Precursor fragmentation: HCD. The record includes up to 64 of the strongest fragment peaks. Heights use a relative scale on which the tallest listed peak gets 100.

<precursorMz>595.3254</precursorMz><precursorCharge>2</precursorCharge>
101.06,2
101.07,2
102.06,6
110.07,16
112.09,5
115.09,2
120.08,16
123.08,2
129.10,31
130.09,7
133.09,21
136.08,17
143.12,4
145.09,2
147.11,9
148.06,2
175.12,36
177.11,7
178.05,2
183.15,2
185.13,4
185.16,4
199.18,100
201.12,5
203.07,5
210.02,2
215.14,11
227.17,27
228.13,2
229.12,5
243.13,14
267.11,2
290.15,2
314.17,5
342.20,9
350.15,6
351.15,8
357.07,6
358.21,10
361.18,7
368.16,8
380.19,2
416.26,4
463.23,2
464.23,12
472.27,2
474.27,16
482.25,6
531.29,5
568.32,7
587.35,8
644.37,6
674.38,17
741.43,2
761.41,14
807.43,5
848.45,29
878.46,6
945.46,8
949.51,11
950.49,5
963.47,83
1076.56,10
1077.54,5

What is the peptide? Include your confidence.
LLDSSSILADR (confidence 99%)

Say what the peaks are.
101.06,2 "?"
101.07,2 "?"
102.06,6 "?"
110.07,16 "?"
112.09,5 "R-NH3 immonium"
115.09,2 "?"
120.08,16 "?"
123.08,2 "?"
129.10,31 "?"
130.09,7 "?"
133.09,21 "?"
136.08,17 "?"
143.12,4 "?"
145.09,2 "?"
147.11,9 "?"
148.06,2 "?"
175.12,36 "y1"
177.11,7 "?"
178.05,2 "?"
183.15,2 "?"
185.13,4 "LA internal"
185.16,4 "?"
199.18,100 "a2"
201.12,5 "SI internal"
203.07,5 "DS internal"
210.02,2 "?"
215.14,11 "?"
227.17,27 "b2"
228.13,2 "?"
229.12,5 "LD internal"
243.13,14 "?"
267.11,2 "?"
290.15,2 "y2"
314.17,5 "?"
342.20,9 "b3"
350.15,6 "?"
351.15,8 "?"
357.07,6 "?"
358.21,10 "?"
361.18,7 "y3"
368.16,8 "?"
380.19,2 "?"
416.26,4 "?"
463.23,2 "?"
464.23,12 "?"
472.27,2 "?"
474.27,16 "y4"
482.25,6 "y9++"
531.29,5 "?"
568.32,7 "?"
587.35,8 "y5"
644.37,6 "?"
674.38,17 "y6"
741.43,2 "?"
761.41,14 "y7"
807.43,5 "?"
848.45,29 "y8"
878.46,6 "?"
945.46,8 "y9-H2O"
949.51,11 "?"
950.49,5 "?"
963.47,83 "y9"
1076.56,10 "y10"
1077.54,5 "?"

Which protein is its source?
Protein transport protein Sec23A (SEC23A, Q15436), residues 636 to 646 (other genes whose proteins hold it: 1).

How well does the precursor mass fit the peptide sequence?
Calculated m/z 595.3248 implies an error of +1.0 ppm.

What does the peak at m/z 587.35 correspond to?
m/z 587.35 corresponds to y5, i.e. the last 5 residues (ILADR), charge 1+.